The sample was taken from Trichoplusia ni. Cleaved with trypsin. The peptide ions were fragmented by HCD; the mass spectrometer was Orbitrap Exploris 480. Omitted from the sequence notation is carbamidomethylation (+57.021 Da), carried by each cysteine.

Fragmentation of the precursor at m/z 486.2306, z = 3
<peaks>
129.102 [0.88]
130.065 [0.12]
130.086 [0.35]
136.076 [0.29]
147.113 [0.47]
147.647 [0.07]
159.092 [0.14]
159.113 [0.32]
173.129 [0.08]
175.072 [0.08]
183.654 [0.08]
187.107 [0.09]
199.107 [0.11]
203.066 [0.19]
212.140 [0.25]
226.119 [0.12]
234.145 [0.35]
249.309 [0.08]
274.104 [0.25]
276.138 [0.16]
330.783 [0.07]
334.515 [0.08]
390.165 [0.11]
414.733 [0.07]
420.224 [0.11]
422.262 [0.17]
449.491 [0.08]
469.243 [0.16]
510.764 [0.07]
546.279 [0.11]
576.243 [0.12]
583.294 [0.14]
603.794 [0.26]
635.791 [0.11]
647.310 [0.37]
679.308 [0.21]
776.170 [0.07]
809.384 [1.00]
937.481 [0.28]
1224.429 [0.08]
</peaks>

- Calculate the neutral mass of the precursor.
  The expression (m/z − 1.00728) × 3 evaluates to 1455.670 Da.

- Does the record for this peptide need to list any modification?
  Yes, it bears oxidation on M5.

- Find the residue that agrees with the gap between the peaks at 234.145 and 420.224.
  The interval measures 186.079 and matches tryptophan (W), residue mass 186.079.

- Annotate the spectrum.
  y1 = 147.113, y2 = 234.145, y3 = 420.224, y4 = 583.294, y6 = 809.384, y7 = 937.481, y7²⁺ = 469.243, y10²⁺ = 635.791, y11²⁺ = 679.308, b2 = 187.107, y1-H2O = 129.102, y1-NH3 = 130.086, y10-CH4SO²⁺ = 603.794, y11-CH4SO²⁺ = 647.310, a2 = 159.113, internal SD-CO = 175.072, internal SD = 203.066, internal SDA = 274.104, internal M[+15.9949]K = 276.138, internal PEY = 390.165, internal PEYW = 576.243, immonium Y = 136.076, immonium W = 159.092

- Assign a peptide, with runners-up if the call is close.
  VSDAM[+15.9949]KPEYWSK
Confidence: 0.99

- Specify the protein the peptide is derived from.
  Eukaryotic translation initiation factor 3 subunit C (LOC113503061, A0A7E5WK01), residues 368 to 379.

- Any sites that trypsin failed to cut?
  No missed cleavages.